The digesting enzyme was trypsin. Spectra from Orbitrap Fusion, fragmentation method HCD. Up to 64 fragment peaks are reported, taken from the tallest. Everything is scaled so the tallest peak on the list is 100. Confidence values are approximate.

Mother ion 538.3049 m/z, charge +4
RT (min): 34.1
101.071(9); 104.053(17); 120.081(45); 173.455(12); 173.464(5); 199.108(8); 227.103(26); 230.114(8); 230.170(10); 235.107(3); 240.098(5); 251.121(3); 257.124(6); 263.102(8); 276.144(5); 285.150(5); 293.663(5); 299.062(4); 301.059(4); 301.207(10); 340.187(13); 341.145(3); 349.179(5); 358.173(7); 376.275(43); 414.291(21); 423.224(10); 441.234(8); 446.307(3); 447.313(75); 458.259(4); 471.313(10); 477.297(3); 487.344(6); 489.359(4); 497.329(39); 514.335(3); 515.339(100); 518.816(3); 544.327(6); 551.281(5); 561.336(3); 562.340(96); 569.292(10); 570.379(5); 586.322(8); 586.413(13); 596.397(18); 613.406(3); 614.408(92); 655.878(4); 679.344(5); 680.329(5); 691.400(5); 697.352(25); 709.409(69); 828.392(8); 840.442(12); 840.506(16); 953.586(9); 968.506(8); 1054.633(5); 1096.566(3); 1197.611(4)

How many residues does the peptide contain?
A total of 15 residues.

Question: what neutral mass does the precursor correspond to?
Computed: 2149.190 Da. Method: (m/z − 1.00728) × 4.

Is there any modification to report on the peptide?
Yes. To report: a TMT 6/10/11-plex tag on the N-terminus and a TMT 6/10/11-plex tag on K15.

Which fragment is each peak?
y1 376.28, y2 447.31, y3 562.34, y4 709.41, y5 840.44, y6 968.51, y7 1096.57, y8 1197.61, b1 301.21, b2 414.29, b3 515.34, b4 614.41, b6 840.51, b7 953.59, b8 1054.63, y3-H2O 544.33, y4-H2O 691.40, b3-H2O 497.33, b4-H2O 596.40, a3 487.34, a4 586.41, PE-CO internal 199.11, PE internal 227.10, TQ internal 230.11, FD-CO internal 235.11, QQ internal 257.12, FD internal 263.10, PEL internal 340.19, TQQ internal 358.17, PELT internal 441.23, PELTQ internal 569.29, PELTQQ internal 697.35, imm Q 101.07, imm M 104.05, imm F 120.08, whole tag 230.17

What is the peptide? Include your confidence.
[+229.1629]-ALTVPELTQQMFDAK[+229.1629]
P(correct): 99%